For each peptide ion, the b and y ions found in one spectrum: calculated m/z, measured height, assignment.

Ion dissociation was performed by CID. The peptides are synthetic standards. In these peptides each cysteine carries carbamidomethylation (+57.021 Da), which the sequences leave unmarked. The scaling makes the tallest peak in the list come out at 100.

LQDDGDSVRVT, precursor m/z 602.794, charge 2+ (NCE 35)
1. 219.134: 4% (y2)
2. 242.150: 23% (b2)
3. 357.177: 8% (b3)
4. 367.196: 3% (y7^2)
5. 375.235: 32% (y3)
6. 472.204: 11% (b4)
7. 474.303: 9% (y4)
8. 493.731: 20% (b9^2)
9. 529.225: 23% (b5)
10. 543.265: 47% (b10^2)
11. 546.252: 23% (y10^2)
12. 561.336: 25% (y5)
13. 644.252: 10% (b6)
14. 676.362: 7% (y6)
15. 731.284: 2% (b7)
16. 733.384: 17% (y7)
17. 830.353: 11% (b8)
18. 848.411: 18% (y8)
19. 963.438: 100% (y9)
20. 986.454: 13% (b9)

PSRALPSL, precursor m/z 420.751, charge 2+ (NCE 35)
1. 132.102: 7% (y1)
2. 185.092: 11% (b2)
3. 219.134: 6% (y2)
4. 263.161: 3% (b5^2)
5. 311.687: 29% (b6^2)
6. 316.187: 67% (y3)
7. 341.193: 13% (b3)
8. 355.203: 43% (b7^2)
9. 412.230: 23% (b4)
10. 429.271: 2% (y4)
11. 525.314: 100% (b5)
12. 622.367: 3% (b6)
13. 656.409: 2% (y6)
14. 709.399: 26% (b7)
15. 743.441: 3% (y7)

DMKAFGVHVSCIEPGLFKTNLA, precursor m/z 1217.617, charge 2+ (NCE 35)
1. 446.207: 3% (b4)
2. 546.325: 7% (y5)
3. 593.275: 4% (b5)
4. 601.843: 1% (y11^2)
5. 650.297: 15% (b6)
6. 693.393: 8% (y6)
7. 725.374: 2% (y13^2)
8. 737.844: 1% (b13^2)
9. 749.365: 10% (b7)
10. 774.908: 4% (y14^2)
11. 786.371: 3% (b14^2)
12. 806.477: 2% (y7)
13. 814.882: 1% (b15^2)
14. 843.438: 3% (y15^2)
15. 863.499: 4% (y8)
16. 871.424: 32% (b16^2)
17. 886.424: 12% (b8)
18. 921.483: 2% (y17^2)
19. 944.958: 7% (b17^2)
20. 960.551: 81% (y9)
21. 985.492: 44% (b9)
22. 995.017: 9% (y18^2)
23. 1009.005: 7% (b18^2)
24. 1030.535: 15% (y19^2)
25. 1059.529: 16% (b19^2)
26. 1072.524: 12% (b10)
27. 1089.594: 14% (y10)
28. 1094.583: 12% (y20^2)
29. 1116.551: 29% (b20^2)
30. 1160.103: 84% (y21^2)
31. 1173.093: 67% (b21^2)
32. 1202.678: 4% (y11)
33. 1232.555: 4% (b11)
34. 1345.639: 24% (b12)
35. 1362.709: 9% (y12)
36. 1449.741: 32% (y13)
37. 1474.682: 100% (b13)
38. 1548.809: 14% (y14)
39. 1571.734: 4% (b14)
40. 1628.756: 3% (b15)
41. 1685.868: 28% (y15)
42. 1741.840: 16% (b16)
43. 1784.936: 12% (y16)
44. 1841.958: 11% (y17)
45. 1888.908: 10% (b17)
46. 1989.026: 5% (y18)

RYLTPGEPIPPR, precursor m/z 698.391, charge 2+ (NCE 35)
1. 272.172: 4% (y2)
2. 320.172: 2% (b2)
3. 369.224: 21% (y3)
4. 409.214: 3% (b7^2)
5. 431.743: 2% (y8^2)
6. 433.256: 4% (b3)
7. 457.740: 5% (b8^2)
8. 482.309: 2% (y4)
9. 514.282: 2% (b9^2)
10. 534.303: 9% (b4)
11. 538.809: 2% (y10^2)
12. 579.361: 100% (y5)
13. 611.335: 3% (b11^2)
14. 631.356: 4% (b5)
15. 688.378: 21% (b6)
16. 708.404: 2% (y6)
17. 765.425: 2% (y7)
18. 817.420: 83% (b7)
19. 862.478: 23% (y8)
20. 914.473: 2% (b8)
21. 963.526: 10% (y9)
22. 1027.557: 57% (b9)
23. 1076.610: 14% (y10)
24. 1124.610: 2% (b10)
25. 1221.663: 4% (b11)
26. 1239.673: 31% (y11)

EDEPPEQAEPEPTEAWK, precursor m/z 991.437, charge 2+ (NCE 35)
1. 333.192: 2% (y2)
2. 404.229: 2% (y3)
3. 471.172: 1% (b4)
4. 634.320: 3% (y5)
5. 697.268: 2% (b6)
6. 731.372: 13% (y6)
7. 756.354: 1% (y13^2)
8. 804.881: 100% (y14^2)
9. 825.326: 9% (b7)
10. 860.415: 4% (y7)
11. 869.402: 5% (y15^2)
12. 896.363: 10% (b8)
13. 926.915: 3% (y16^2)
14. 957.468: 47% (y8)
15. 1025.406: 16% (b9)
16. 1086.510: 14% (y9)
17. 1157.547: 16% (y10)
18. 1251.501: 6% (b11)
19. 1285.606: 5% (y11)
20. 1511.701: 3% (y13)
21. 1578.644: 3% (b14)
22. 1608.754: 1% (y14)
23. 1649.681: 1% (b15)
24. 1835.761: 3% (b16)